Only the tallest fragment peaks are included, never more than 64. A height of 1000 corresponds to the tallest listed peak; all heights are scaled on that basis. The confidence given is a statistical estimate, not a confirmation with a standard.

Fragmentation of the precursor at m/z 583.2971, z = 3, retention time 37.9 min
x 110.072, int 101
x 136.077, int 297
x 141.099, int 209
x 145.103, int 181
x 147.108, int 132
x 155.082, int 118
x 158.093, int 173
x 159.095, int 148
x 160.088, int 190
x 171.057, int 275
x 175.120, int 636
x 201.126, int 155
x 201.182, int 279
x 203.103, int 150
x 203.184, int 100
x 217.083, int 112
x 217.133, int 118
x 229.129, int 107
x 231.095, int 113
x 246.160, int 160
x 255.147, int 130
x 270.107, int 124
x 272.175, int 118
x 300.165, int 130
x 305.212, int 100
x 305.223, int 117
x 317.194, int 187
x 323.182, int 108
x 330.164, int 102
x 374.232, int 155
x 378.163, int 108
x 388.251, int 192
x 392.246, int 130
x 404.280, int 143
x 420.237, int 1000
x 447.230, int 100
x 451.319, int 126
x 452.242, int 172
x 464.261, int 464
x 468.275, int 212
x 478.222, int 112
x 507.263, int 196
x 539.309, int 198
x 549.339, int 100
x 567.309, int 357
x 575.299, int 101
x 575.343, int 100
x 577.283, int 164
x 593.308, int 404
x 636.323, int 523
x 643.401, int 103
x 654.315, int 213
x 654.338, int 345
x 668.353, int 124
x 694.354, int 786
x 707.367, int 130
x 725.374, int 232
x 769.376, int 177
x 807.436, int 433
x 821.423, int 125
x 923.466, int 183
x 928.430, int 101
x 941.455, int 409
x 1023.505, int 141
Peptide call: (+304.21)-DFSATDLTEFAAR
Certainty: 99%
Mods: an iTRAQ 8-plex tag on the N-terminus; Molecular formula: C70[13C]7H118N19[15N]O26; Error: -2.1 ppm; Intensity explained: 56%; Cleavages seen: 11 of 12; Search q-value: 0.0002; Source protein: 3-ketoacyl-CoA thiolase, mitochondrial (Acaa2, Q8BWT1); Position in protein: 26-38; Organism: Mus musculus; Stretches of unproven order: T5-D6
Identified fragments: 158.093 [y1-NH3]; 175.120 [y1]; 217.083 [internal TD]; 229.129 [y2-NH3]; 246.160 [y2]; 300.165 [y3-NH3]; 305.212 [cleaved tag]; 317.194 [y3]; 330.164 [internal TDL]; 392.246 [a1]; 420.237 [b1]; 447.230 [y4-NH3]; 464.261 [y4]; 539.309 [a2]; 567.309 [b2]; 575.299 [y5-H2O]; 593.308 [y5]; 636.323 [b3-H2O]; 654.338 [b3]; 694.354 [y6]; 707.367 [b4-H2O]; 725.374 [b4]; 807.436 [y7]; 941.455 [b6]; 1023.505 [y9]

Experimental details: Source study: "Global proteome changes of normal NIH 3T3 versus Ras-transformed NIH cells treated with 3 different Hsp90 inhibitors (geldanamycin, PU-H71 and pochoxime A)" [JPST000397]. Sample: Mus musculus. Sample conditions: material: cultured fibroblast cells; time: 24 h treatment; medium: DMEM with 10% fetal bovine serum; mixed in run: normal NIH-3T3 and Ras-transformed NIH-3T3 cells treated with vehicle (DMSO), geldanamycin, PU-H71 or pochoxime A. Peptides were generated by digestion with trypsin. Data were collected on TripleTOF 5600.